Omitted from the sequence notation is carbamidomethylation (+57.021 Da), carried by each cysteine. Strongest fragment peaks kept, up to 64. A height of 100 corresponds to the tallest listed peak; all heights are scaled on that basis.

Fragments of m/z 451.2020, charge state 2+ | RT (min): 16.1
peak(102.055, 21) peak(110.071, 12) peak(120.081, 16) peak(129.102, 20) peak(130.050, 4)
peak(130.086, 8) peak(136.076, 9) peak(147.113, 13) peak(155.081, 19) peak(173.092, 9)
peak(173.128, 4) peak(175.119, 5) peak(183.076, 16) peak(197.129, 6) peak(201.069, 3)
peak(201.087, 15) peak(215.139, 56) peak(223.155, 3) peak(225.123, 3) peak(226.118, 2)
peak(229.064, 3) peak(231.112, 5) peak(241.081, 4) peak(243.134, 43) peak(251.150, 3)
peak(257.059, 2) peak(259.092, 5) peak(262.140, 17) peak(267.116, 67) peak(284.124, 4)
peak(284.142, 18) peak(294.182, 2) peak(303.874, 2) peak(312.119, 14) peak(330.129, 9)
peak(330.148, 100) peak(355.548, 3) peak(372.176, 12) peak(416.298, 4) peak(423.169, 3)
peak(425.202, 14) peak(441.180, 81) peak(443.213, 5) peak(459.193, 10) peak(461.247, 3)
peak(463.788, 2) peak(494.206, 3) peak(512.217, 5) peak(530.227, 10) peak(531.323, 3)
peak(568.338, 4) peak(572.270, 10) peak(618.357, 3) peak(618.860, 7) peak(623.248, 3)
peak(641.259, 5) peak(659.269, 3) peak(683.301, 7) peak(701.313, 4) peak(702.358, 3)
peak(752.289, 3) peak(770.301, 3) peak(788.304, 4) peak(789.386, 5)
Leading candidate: EAEFYDK - high, 99%
Modified residues: none; Theoretical neutral mass: 900.3865 Da; Intensity explained: 26%; Cleavages seen: 5 of 6; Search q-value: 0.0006; Taxon: Homo sapiens; Order taken from the database: E1-A2
Labelled peaks:
peak(102.055, 21)[a1] peak(110.071, 12)[?] peak(120.081, 16)[imm(F)] peak(129.102, 20)[y1-H2O] peak(130.050, 4)[?]
peak(130.086, 8)[y1-NH3] peak(136.076, 9)[imm(Y)] peak(147.113, 13)[y1] peak(155.081, 19)[?] peak(173.092, 9)[a2]
peak(173.128, 4)[?] peak(175.119, 5)[?] peak(183.076, 16)[b2-H2O] peak(197.129, 6)[?] peak(201.069, 3)[?]
peak(201.087, 15)[b2] peak(215.139, 56)[?] peak(223.155, 3)[?] peak(225.123, 3)[?] peak(226.118, 2)[?]
peak(229.064, 3)[?] peak(231.112, 5)[?] peak(241.081, 4)[?] peak(243.134, 43)[?] peak(251.150, 3)[?]
peak(257.059, 2)[?] peak(259.092, 5)[?] peak(262.140, 17)[y2] peak(267.116, 67)[?] peak(284.124, 4)[?]
peak(284.142, 18)[?] peak(294.182, 2)[?] peak(303.874, 2)[?] peak(312.119, 14)[b3-H2O] peak(330.129, 9)[b3]
peak(330.148, 100)[?] peak(355.548, 3)[?] peak(372.176, 12)[?] peak(416.298, 4)[?] peak(423.169, 3)[?]
peak(425.202, 14)[y3] peak(441.180, 81)[?] peak(443.213, 5)[?] peak(459.193, 10)[?] peak(461.247, 3)[?]
peak(463.788, 2)[?] peak(494.206, 3)[?] peak(512.217, 5)[?] peak(530.227, 10)[?] peak(531.323, 3)[?]
peak(568.338, 4)[?] peak(572.270, 10)[y4] peak(618.357, 3)[?] peak(618.860, 7)[?] peak(623.248, 3)[?]
peak(641.259, 5)[?] peak(659.269, 3)[?] peak(683.301, 7)[y5-H2O] peak(701.313, 4)[y5] peak(702.358, 3)[?]
peak(752.289, 3)[?] peak(770.301, 3)[?] peak(788.304, 4)[?] peak(789.386, 5)[?]

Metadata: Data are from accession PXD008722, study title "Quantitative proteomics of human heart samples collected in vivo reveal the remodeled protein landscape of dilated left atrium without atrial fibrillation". This sample is of Homo sapiens origin. Sample details: material: right atrium biopsy; clinical group: mitral valve regurgitation; fraction: 5. Protease for the digest: trypsin. Mass spectrometer: Q Exactive. Fragmentation method: HCD.